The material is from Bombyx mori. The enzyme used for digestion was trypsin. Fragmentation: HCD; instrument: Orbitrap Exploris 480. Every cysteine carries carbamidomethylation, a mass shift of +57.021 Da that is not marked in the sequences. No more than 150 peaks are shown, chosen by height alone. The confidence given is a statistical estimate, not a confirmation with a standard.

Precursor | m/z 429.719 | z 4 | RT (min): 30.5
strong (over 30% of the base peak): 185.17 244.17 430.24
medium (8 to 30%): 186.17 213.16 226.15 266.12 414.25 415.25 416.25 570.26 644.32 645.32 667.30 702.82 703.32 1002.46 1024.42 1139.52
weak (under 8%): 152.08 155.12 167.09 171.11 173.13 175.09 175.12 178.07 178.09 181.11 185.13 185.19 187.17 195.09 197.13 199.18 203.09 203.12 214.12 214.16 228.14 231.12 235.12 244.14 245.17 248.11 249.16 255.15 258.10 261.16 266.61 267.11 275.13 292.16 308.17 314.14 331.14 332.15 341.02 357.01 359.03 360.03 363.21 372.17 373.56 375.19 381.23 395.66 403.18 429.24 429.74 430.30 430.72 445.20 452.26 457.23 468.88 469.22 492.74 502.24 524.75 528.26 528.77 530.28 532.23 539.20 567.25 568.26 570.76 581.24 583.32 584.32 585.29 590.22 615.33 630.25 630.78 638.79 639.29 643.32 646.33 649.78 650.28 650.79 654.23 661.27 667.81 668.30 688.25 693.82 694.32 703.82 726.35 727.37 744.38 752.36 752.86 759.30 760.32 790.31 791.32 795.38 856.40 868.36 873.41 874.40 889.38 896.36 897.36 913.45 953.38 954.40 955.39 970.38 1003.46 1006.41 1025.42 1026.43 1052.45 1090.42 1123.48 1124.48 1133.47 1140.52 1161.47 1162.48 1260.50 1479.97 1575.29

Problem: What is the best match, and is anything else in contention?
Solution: VLVAGHHEEEYAHPK
Confidence: confident

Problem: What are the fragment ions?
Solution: {"167.09": "internal GH-CO", "171.11": "internal VA", "185.17": "a2", "186.17": "a2 isotope", "187.17": "a2 2nd isotope", "195.09": "internal GH", "213.16": "b2", "214.16": "b2 isotope", "226.15": "y2-H2O", "228.14": "internal VAG", "235.12": "internal HP", "244.17": "y2", "245.17": "y2 isotope", "266.12": "internal AGH", "267.11": "internal HE", "275.13": "internal HH", "308.17": "y5++", "332.15": "internal GHH", "363.21": "y3-H2O", "372.17": "internal YAH", "381.23": "y3", "403.18": "internal AGHH", "445.20": "y11+++", "452.26": "y4", "468.88": "y12+++", "469.22": "internal YAHP", "570.26": "y9++", "570.76": "y9++ isotope", "615.33": "y5", "638.79": "y10++", "639.29": "y10++ isotope", "667.30": "y11++", "667.81": "y11++ isotope", "693.82": "y12-H2O++", "694.32": "y12-H2O++ isotope", "702.82": "y12++", "703.32": "y12++ isotope", "703.82": "y12++ 2nd isotope", "726.35": "y6-H2O", "744.38": "y6", "752.36": "y13++", "752.86": "y13++ isotope", "856.40": "y7-NH3", "873.41": "y7", "1002.46": "y8", "1003.46": "y8 isotope", "1139.52": "y9", "1140.52": "y9 isotope"}